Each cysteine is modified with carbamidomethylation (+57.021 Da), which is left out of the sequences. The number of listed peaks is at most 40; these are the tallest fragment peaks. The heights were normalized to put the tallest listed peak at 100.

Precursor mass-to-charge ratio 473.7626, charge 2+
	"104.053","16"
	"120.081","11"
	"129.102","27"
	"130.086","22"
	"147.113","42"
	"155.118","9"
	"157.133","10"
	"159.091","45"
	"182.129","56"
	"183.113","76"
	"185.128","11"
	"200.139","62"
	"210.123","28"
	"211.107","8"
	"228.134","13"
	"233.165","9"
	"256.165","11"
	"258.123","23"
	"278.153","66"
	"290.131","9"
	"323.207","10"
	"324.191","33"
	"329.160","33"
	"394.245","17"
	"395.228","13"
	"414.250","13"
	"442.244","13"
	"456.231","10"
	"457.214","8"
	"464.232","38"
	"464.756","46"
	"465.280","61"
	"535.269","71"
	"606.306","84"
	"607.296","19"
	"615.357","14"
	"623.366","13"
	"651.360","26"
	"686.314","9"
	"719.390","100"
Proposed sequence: QVLAAWMK
Confidence in the match: 99%
Modifications: none
Error: +0.0 ppm
Intensity explained: 78%
Neutral mass: 945.511 Da
Order taken from the database: Q1-V2
Peak labels:
	"104.053","16" (imm. M)
	"120.081","11" (unassigned)
	"129.102","27" (y1-H2O)
	"130.086","22" (y1-NH3)
	"147.113","42" (y1)
	"155.118","9" (unassigned)
	"157.133","10" (internal-LA-CO)
	"159.091","45" (imm. W)
	"182.129","56" (unassigned)
	"183.113","76" (unassigned)
	"185.128","11" (internal-LA)
	"200.139","62" (a2)
	"210.123","28" (b2-H2O)
	"211.107","8" (b2-NH3)
	"228.134","13" (b2)
	"233.165","9" (unassigned)
	"256.165","11" (internal-LAA)
	"258.123","23" (internal-AW)
	"278.153","66" (y2)
	"290.131","9" (unassigned)
	"323.207","10" (b3-H2O)
	"324.191","33" (b3-NH3)
	"329.160","33" (internal-AAW)
	"394.245","17" (b4-H2O)
	"395.228","13" (b4-NH3)
	"414.250","13" (unassigned)
	"442.244","13" (internal-LAAW)
	"456.231","10" (unassigned)
	"457.214","8" (unassigned)
	"464.232","38" (y3)
	"464.756","46" (prec-H2O²⁺)
	"465.280","61" (b5-H2O)
	"535.269","71" (y4)
	"606.306","84" (y5)
	"607.296","19" (unassigned)
	"615.357","14" (unassigned)
	"623.366","13" (unassigned)
	"651.360","26" (b6-H2O)
	"686.314","9" (unassigned)
	"719.390","100" (y6)

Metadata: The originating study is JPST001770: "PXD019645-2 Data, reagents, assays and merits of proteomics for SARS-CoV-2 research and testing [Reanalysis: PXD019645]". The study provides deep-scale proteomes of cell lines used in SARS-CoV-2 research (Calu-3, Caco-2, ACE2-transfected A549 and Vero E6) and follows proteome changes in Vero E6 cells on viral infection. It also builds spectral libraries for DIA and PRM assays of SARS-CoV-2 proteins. The peptides come from proteins digested with trypsin. Acquired on Orbitrap Fusion Lumos.